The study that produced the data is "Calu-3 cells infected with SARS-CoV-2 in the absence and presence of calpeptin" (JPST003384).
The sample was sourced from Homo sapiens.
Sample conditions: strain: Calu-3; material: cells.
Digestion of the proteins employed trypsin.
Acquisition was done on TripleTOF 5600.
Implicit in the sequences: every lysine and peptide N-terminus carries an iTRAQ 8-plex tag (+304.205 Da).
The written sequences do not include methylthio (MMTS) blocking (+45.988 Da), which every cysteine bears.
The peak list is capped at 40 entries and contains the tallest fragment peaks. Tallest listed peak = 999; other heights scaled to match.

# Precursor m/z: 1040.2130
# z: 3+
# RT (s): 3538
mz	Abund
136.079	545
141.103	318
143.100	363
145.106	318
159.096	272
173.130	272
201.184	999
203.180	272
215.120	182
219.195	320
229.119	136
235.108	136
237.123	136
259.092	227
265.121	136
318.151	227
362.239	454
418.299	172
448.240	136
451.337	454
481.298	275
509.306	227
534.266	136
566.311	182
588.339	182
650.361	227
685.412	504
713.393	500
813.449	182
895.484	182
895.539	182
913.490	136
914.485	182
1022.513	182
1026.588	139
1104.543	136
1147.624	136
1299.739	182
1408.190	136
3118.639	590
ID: GFGFVTYATVEEVDAAMNARPHK (possible, 60%)
Labelled peaks: 1299.739 [y9], 650.361 [y9 2+], 362.239 [b1 +G], 509.306 [b2 +F], 713.393 [b4 +GF], 1147.624 [b8], 895.539 [y5-NH3], 895.484 [b6-H2O], 481.298 [a2], 3118.639 [parent], 136.079 [immonium Y]